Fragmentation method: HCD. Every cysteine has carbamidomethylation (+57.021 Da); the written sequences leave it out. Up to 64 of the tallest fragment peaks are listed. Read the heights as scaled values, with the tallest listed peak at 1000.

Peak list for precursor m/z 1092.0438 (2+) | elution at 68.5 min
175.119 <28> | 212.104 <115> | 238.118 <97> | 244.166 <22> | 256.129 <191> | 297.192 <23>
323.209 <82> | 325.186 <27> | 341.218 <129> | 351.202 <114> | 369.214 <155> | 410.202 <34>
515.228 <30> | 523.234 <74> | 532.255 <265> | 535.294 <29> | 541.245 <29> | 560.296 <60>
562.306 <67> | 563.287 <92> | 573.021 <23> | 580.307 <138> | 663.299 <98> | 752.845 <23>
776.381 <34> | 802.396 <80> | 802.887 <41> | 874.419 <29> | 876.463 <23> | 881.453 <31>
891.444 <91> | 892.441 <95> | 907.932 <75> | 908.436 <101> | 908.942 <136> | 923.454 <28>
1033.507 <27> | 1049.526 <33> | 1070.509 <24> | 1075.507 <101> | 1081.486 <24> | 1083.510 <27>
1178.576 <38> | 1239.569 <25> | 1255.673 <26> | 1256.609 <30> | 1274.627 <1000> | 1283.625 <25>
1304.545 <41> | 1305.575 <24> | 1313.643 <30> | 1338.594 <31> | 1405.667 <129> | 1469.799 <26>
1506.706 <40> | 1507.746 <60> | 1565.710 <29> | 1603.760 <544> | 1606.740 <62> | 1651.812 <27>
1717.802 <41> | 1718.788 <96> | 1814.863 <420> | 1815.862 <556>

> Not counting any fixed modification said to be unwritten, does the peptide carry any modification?
No modifications to list.

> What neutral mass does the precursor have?
That works out to 2182.073 Da: (m/z − 1.00728) × 2.

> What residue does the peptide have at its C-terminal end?
It is arginine (R).

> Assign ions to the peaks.
175.119 = y1; 532.255 = y4; 663.299 = y5; 776.381 = y6; 1033.507 = y9; 1274.627 = y12; 1405.667 = y13; 1506.706 = y14; 1603.760 = y15; 802.396 = y15++; 1717.802 = y16; 1814.863 = y17; 907.932 = y17++; 256.129 = b3; 369.214 = b4; 580.307 = b6; 1651.812 = b17; 515.228 = y4-NH3; 1256.609 = y12-H2O; 238.118 = b3-H2O; 351.202 = b4-H2O; 562.306 = b6-H2O; 563.287 = b6-NH3; 891.444 = b9-H2O; 341.218 = a4; 1083.510 = precursor-NH3++; 212.104 = int(PN); 325.186 = int(LPN); 410.202 = int(PNPT); 541.245 = int(PNPTM); 892.441 = b9-H2O iso1; 908.436 = y17++ iso1; 908.942 = y17++ iso2; 1815.862 = y17 iso1

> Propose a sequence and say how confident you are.
PGTLPNPTMPGSSAVLMPMER
Conf.: 90%
Competing matches: none

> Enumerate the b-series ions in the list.
b3, b4, b6 and b17.

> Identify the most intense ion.
The signal at m/z 1274.627 corresponds to y12, namely the last 12 residues (PGSSAVLMPMER), charge 1+.